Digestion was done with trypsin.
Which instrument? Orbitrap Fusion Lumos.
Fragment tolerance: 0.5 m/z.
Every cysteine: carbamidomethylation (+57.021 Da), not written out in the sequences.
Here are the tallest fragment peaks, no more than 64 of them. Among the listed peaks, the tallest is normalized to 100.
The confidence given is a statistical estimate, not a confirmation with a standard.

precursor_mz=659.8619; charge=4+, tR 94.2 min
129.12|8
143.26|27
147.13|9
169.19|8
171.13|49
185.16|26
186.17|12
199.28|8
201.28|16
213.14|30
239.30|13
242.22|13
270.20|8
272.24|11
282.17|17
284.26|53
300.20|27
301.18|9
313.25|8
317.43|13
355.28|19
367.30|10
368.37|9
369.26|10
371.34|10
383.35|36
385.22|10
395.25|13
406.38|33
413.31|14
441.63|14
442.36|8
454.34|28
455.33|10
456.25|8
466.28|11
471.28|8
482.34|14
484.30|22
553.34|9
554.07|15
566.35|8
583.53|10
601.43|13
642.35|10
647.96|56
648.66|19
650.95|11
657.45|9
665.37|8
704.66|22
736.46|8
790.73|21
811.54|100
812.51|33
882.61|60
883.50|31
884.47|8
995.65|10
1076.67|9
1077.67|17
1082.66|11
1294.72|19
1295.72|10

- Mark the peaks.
  y1 at 147.13, y4 at 454.34, y5 at 601.43, y7 at 811.54, y7 2+ at 406.38, y8 at 882.61, y9 at 995.65, y10 at 1082.66, y12 at 1294.72, y12 2+ at 647.96, y13 2+ at 704.66, y15 2+ at 790.73, b2 at 171.13, b3 at 284.26, b4 at 383.35, b5 at 482.34, b6 at 583.53, y1-H2O at 129.12, y2-H2O at 242.22, y3-NH3 at 300.20, b6-NH3 at 566.35, a4 at 355.28, y4 isotope at 455.33, y7 isotope at 812.51, y8 isotope at 883.50, y12 isotope at 1295.72

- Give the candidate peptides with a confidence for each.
  VALVVTSTTGQGDLPDSIAPLFHGIK
Certainty: 0.99